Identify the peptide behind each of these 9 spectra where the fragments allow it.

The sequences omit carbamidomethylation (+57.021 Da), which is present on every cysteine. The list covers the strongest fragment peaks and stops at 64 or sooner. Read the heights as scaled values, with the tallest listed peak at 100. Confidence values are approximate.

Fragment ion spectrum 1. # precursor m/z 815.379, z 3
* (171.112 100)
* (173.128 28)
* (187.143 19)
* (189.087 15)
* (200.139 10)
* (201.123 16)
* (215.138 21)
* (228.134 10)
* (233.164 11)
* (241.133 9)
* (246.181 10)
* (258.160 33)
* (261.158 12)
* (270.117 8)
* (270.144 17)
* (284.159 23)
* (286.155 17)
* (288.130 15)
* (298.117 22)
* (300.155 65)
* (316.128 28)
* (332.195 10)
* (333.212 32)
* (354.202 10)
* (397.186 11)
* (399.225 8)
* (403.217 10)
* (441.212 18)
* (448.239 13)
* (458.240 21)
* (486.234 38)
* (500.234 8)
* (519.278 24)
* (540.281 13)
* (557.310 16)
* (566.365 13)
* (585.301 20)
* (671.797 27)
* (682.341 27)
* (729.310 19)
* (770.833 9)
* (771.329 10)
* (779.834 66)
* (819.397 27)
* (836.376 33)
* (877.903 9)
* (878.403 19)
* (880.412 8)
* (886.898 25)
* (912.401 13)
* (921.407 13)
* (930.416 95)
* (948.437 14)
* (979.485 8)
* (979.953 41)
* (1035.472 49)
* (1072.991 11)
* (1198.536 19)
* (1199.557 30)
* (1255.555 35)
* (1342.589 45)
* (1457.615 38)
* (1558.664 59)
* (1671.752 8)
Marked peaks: b2 171.112, y2 246.181, b3 300.155, y3 333.212, y4 448.239, a4 458.240, b4 486.234, y5 519.278, a5 557.310, b5 585.301, y6 682.341, y8-H2O 880.412, y16^2 886.898, y17-H2O^2 921.407, y17^2 930.416, y18^2 979.953, y19^2 1072.991
Peptide: GLEWVSYISSSSSYTN[Deamidated]YADSVK - 85%; alternatively GLEWVSYISSSSSYTNYADSVK picked at isotope +1 - 5%
Modified residues: deamidation on N16
Molecular formula: C109H158N24O40
Protein match: Immunoglobulin heavy variable 3-11 (IGHV3-11, P01762)
Protein positions: 63-84
Order not fixed by the main ion series: G1-L2, Y7-N16, V21-K22

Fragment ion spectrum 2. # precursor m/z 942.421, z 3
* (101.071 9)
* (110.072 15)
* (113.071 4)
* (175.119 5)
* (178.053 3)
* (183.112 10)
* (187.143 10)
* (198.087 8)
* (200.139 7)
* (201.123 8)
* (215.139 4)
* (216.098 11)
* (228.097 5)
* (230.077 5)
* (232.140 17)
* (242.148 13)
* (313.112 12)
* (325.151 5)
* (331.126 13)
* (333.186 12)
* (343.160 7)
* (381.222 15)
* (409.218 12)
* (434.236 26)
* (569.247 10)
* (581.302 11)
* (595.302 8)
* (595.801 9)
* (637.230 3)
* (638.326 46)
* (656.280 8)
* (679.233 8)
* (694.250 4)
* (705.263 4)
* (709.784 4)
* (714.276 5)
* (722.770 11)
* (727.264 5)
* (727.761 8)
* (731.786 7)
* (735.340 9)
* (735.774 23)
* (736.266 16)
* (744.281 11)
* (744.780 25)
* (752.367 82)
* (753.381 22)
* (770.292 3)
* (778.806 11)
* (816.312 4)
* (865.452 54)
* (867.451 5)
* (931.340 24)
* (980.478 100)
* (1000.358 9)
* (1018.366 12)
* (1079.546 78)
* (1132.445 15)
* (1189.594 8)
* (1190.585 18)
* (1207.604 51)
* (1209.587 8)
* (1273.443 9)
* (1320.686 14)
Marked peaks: immonium Q 101.071, immonium H 110.072, y1 175.119, b2-H2O 183.112, int. TL-CO 187.143, int. NT-H2O 198.087, b2 201.123, int. TL 215.139, int. NT 216.098, int. DN 230.077, y2 232.140, int. LQ 242.148, int. DNT-H2O 313.112, int. DNT 331.126, y3 333.186, int. QVD 343.160, a4 381.222, b4 409.218, y4 434.236, b5 569.247, y5 581.302, y11-H2O^2 595.302, y11-H2O^2 13C 595.801, b11-NH3^2 637.230, y6 638.326, b6 656.280, b12-NH3^2 694.250, y7-NH3 735.340, b13-H2O^2 744.281, b13-NH3^2 744.780, y7 752.367, b7 816.312, y8 865.452, b8 931.340, y9 980.478, b9-H2O 1000.358, b9 1018.366, y10 1079.546, y11-H2O 1189.594, y11-NH3 1190.585, y11 1207.604, y12 1320.686
Peptide: LSAHCSCDSR[Deamidated]DNTLQVDINGFTTGR - 99%
Modified residues: citrullination on R10
Molecular formula: C113H181N37O44S2
Protein match: Transforming growth factor beta-1 proprotein (TGFB1, P01137)
Protein positions: 219-243
Order not fixed by the main ion series: L1-S2, A3-H4, R10-T13

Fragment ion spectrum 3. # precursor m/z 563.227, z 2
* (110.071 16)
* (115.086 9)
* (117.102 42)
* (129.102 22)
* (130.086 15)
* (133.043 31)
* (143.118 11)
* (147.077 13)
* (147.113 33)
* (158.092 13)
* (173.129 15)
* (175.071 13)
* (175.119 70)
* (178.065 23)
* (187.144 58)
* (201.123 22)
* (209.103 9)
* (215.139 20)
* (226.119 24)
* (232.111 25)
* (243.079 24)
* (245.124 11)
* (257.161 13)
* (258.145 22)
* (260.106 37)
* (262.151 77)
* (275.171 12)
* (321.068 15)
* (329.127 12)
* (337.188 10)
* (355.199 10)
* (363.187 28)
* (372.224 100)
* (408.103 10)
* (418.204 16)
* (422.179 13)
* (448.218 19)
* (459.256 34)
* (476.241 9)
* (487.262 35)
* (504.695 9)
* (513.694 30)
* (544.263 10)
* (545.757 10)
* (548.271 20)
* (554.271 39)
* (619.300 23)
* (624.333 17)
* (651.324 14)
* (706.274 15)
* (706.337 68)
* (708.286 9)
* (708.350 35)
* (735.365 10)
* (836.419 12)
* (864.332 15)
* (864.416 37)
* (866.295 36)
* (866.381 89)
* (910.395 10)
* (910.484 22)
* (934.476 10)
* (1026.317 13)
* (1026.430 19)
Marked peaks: y1-H2O 129.102, y1-NH3 130.086, immonium C(cam) 133.043, y1 147.113, a2 232.111, y2-H2O 257.161, y2-NH3 258.145, b2 260.106, y2 275.171, y3-NH3 355.199, y3 372.224, int. CCS 408.103, y4 459.256, y8^2 513.694
Peptide: VCCSCSPQK - 99%
Modified residues: only the fixed ones
Molecular formula: C42H72N14O16S3
Protein match: Chloride anion exchanger (SLC26A3, P40879)
Protein positions: 41-49
Order not fixed by the main ion series: C3-C5

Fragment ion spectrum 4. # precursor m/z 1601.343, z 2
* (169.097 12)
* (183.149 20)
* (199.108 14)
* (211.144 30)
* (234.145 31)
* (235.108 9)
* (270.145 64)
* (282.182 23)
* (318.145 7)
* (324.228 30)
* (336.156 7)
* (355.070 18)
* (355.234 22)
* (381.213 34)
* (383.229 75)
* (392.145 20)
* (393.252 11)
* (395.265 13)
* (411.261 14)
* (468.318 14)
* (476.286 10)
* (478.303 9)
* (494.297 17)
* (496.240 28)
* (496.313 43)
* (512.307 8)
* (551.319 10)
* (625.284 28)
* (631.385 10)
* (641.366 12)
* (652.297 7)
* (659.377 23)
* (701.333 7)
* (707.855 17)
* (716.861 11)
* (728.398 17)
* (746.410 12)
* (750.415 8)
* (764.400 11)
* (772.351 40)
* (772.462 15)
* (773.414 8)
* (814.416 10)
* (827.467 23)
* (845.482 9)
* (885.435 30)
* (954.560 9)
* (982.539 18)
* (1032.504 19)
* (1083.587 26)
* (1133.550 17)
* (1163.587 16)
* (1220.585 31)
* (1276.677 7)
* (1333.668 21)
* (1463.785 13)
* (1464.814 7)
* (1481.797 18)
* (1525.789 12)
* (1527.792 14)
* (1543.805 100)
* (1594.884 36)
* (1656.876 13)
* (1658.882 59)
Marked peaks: int. PA 169.097, int. IP-CO 183.149, b2 199.108, int. IP 211.144, y2 234.145, int. FS 235.108, b3 270.145, int. PAI 282.182, int. STF-H2O 318.145, int. LIP 324.228, int. STF 336.156, a4 355.234, y3 381.213, b4 383.229, int. FED 392.145, int. PAII 395.265, int. PILS 411.261, a5 468.318, b5-H2O 478.303, y4 496.240, b5 496.313, int. PILST 512.307, y5 625.284, a6 631.385, b6-H2O 641.366, b6 659.377, b7-H2O 728.398, b7 746.410, b14-H2O^2 764.400, y6 772.351, b8-H2O 827.467, b8 845.482, y7 885.435, b9 982.539, y8 1032.504, b10 1083.587, y9 1133.550, y10 1220.585, y11 1333.668, b14-CH4SO 1481.797, y13-H2O 1525.789, b14-H2O 1527.792, y13 1543.805, b15-CH4SO 1594.884, y14 1656.876, b15 1658.882
Peptide: TPAIIYSVHTM[Oxidation]TTLIPILSTFLFEDFSK - 99%
Modified residues: oxidation on M11
Molecular formula: C151H233N31O43S
Protein match: Sigma intracellular receptor 2 (TMEM97, Q5BJF2)
Protein positions: 98-125
Order not fixed by the main ion series: T1-P2, M11-L14, P16-I17, S27-K28

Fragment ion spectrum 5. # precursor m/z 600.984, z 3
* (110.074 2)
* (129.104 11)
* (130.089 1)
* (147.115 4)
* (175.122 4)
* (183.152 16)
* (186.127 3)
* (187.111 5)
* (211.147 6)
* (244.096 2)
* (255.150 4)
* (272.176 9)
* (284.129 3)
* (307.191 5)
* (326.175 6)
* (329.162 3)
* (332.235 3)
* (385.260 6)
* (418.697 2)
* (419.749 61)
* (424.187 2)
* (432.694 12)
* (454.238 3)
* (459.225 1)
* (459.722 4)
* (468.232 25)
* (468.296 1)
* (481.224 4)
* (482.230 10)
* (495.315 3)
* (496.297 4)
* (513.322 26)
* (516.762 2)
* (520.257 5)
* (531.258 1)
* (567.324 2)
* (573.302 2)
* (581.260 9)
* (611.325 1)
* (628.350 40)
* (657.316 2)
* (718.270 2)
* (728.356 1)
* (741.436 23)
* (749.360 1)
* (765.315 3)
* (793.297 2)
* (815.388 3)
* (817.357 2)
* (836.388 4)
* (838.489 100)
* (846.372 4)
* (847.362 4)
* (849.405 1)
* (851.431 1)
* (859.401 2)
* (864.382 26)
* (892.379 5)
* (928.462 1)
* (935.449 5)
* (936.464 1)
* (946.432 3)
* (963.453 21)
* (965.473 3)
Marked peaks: y1 175.122, int. PL-CO 183.152, int. PL 211.147, int. DQ 244.096, y2-NH3 255.150, y2 272.176, int. PLD 326.175, y3 385.260, y7^2 419.749, int. PLDQ 454.238, y4-H2O 495.315, y4-NH3 496.297, y4 513.322, int. PLDQL 567.324, y5-NH3 611.325, y5 628.350, y6 741.436, y7 838.489
Peptide: [Acetyl]-RYKVCDVPLDQLPR - 99%
Modified residues: acetylation on the N-terminus
Molecular formula: C79H129N23O23S
Protein match: Bisphosphoglycerate mutase (BPGM, P07738)
Protein positions: 141-154
Order not fixed by the main ion series: R1-V7

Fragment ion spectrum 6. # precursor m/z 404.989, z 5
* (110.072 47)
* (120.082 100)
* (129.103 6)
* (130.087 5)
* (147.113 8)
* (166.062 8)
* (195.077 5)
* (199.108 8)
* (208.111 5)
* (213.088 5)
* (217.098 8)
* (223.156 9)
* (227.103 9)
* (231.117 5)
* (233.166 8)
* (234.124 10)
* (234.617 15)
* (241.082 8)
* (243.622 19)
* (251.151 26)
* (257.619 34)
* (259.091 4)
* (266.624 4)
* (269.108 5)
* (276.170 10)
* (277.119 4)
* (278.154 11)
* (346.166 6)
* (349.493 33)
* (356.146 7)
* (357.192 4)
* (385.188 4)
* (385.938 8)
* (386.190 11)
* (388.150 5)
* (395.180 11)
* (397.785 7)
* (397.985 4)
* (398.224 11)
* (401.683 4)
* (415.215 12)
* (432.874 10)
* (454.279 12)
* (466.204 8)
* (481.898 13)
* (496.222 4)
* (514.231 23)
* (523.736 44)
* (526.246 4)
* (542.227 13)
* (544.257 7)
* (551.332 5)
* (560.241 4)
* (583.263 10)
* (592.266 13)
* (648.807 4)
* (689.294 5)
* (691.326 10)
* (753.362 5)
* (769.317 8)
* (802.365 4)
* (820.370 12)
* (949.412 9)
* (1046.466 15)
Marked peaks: immonium H 110.072, immonium F 120.082, y1-H2O 129.103, y1-NH3 130.087, y1 147.113, int. PE-CO 199.108, y3^2 208.111, int. LH-CO 223.156, int. PE 227.103, y5^3 231.117, b2-H2O 241.082, int. LH 251.151, b2 259.091, int. HM 269.108, int. EF 277.119, y2 278.154, y5^2 346.166, y8^3 349.493, int. PEE 356.146, b3-H2O 388.150, y9^3 395.180, y6-H2O^2 401.683, y3 415.215, y10^3 432.874, y7-H2O^2 466.204, y11^3 481.898, y8^2 523.736, y4-H2O 526.246, y4 544.257, b5-H2O 560.241, y9-H2O^2 583.263, y9^2 592.266, y10^2 648.807, y5 691.326, int. PEEFEH 769.317, y6-H2O 802.365, y6 820.370, y7 949.412, y8 1046.466
Peptide: EEFTAFLHPEEFEHMK - 99%
Modified residues: none
Molecular formula: C93H129N21O28S
Protein match: Reticulocalbin-1 (RCN1, Q15293)
Protein positions: 189-204
Order not fixed by the main ion series: F3-A5

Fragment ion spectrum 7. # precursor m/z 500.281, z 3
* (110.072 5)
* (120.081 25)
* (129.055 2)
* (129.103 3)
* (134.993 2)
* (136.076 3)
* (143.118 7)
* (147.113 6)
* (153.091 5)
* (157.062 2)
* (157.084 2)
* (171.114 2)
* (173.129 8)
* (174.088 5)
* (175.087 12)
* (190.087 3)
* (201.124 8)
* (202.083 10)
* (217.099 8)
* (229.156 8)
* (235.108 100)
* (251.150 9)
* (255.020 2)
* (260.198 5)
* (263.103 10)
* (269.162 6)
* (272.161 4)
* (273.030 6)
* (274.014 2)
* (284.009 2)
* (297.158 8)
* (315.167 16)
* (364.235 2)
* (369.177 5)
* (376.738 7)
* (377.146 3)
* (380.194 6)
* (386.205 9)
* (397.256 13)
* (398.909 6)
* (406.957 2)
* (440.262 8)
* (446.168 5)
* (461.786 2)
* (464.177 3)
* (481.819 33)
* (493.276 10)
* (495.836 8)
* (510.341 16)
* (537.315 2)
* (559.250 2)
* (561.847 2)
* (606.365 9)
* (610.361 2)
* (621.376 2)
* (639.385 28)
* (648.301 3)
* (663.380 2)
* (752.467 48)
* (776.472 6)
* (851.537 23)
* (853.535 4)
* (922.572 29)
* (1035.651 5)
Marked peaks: immonium H 110.072, immonium F 120.081, y1-H2O 129.103, int. AV-CO 143.118, y1 147.113, int. AV 171.114, int. SL-CO 173.129, int. NS-CO 174.088, int. SL 201.124, int. NS 202.083, a2 235.108, int. IH 251.150, y2 260.198, b2 263.103, int. SLA 272.161, int. NSL-H2O 297.158, int. NSL 315.167, int. IHL 364.235, y6^2 376.738, b3 377.146, int. EIH 380.194, int. NSLA 386.205, y3 397.256, b4-H2O 446.168, y8^2 461.786, b4 464.177, int. LEIH 493.276, y4 510.341, b5-H2O 559.250, y10^2 561.847, y11-NH3^2 610.361, y5-H2O 621.376, y5 639.385, b6 648.301, y6 752.467, y7 851.537, y8 922.572, y9 1035.651
Peptide: DFNSLAVLEIHLK - 99%
Modified residues: none
Molecular formula: C69H111N17O20
Protein match: Zinc finger protein 423 (ZNF423, Q2M1K9)
Protein positions: 418-430
Order not fixed by the main ion series: D1-F2

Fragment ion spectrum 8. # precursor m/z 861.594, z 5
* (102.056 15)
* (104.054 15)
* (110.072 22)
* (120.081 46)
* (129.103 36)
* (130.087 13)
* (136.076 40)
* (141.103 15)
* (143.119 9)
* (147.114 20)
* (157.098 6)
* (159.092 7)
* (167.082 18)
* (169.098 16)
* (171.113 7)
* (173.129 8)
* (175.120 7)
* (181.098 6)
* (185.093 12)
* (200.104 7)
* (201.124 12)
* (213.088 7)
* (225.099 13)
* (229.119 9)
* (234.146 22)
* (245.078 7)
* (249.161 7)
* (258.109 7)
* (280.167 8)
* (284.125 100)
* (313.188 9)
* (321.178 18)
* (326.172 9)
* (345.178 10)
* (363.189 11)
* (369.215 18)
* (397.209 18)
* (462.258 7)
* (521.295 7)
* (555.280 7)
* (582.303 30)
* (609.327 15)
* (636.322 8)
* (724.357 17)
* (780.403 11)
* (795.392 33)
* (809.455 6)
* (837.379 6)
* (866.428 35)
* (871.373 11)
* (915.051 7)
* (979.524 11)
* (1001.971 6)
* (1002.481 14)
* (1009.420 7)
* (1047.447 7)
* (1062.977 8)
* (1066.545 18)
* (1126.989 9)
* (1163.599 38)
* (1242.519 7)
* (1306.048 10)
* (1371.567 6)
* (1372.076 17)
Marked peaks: immonium E 102.056, immonium M 104.054, immonium H 110.072, immonium F 120.081, y1-H2O 129.103, y1-NH3 130.087, y1 147.114, y2 234.146, int. AAD 258.109, int. PAD 284.125, int. DLP 326.172, y3-H2O 345.178, y3 363.189, int. PSLA 369.215, int. PADL 397.209, y4 462.258, int. PSLAAD 555.280, y11^2 582.303, y5 609.327, y6 724.357, y15^2 780.403, y7 795.392, y8 866.428, y10 1066.545, y11 1163.599
Peptide: [Carbamyl]-ECCEKPLLEKSHCIAEVENDEMPADLPSLAADFVESK - 90%
Modified residues: carbamylation on the N-terminus
Molecular formula: C181H287N47O66S4
Protein match: Albumin (ALB, P02768)
Protein positions: 301-337
Order not fixed by the main ion series: E1-M22, P23-L26, S28-L29

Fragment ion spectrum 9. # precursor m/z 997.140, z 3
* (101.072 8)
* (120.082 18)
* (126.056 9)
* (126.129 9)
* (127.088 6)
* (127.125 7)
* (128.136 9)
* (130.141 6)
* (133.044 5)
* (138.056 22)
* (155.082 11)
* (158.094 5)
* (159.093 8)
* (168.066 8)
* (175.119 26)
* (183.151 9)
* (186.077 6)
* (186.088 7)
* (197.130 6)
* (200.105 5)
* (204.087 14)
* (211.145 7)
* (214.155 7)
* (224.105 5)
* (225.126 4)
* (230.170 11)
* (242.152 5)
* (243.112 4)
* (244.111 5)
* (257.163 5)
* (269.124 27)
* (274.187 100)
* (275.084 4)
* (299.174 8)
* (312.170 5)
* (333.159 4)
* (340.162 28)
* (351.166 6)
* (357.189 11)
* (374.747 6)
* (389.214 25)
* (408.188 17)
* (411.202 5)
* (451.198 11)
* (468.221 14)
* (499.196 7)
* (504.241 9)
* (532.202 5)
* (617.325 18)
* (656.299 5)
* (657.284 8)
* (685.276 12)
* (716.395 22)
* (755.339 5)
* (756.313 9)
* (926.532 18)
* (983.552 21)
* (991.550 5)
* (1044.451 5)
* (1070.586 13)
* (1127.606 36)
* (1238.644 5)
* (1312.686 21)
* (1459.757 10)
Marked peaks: a1 101.072, immonium F 120.082, int. PG-CO 127.088, immonium C(cam) 133.044, int. PG 155.082, y1-NH3 158.094, immonium W 159.093, y1 175.119, int. PI-CO 183.151, int. NA 186.088, int. AQ 200.105, int. PI 211.145, a2 214.155, b2-NH3 225.126, b2 242.152, y4-NH3^2 244.111, y2-NH3 257.163, int. PGN 269.124, y2 274.187, b3 299.174, int. APGN 340.162, y3 389.214, int. PGNAQ 468.221, b5-NH3 499.196, y4 504.241, y5 617.325, b6-NH3 685.276, y6 716.395, b7-NH3 756.313, y8 926.532, y9 983.552, y10 1070.586, y11 1127.606, y12-NH3 1238.644, y13 1312.686, y14 1459.757
Peptide: QLGCGWAMSAPGNAQFGQGSGPIVLDDVR picked at isotope +1 - 75%; alternatively QLGCGWAMSAPGN[Deamidated]AQFGQGSGPIVLDDVR - 10%
Protein match: Scavenger receptor cysteine-rich domain-containing protein DMBT1 (DMBT1, Q9UGM3)

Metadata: The sample comes from Homo sapiens. Digestion of the proteins employed trypsin. Dissociation method: HCD.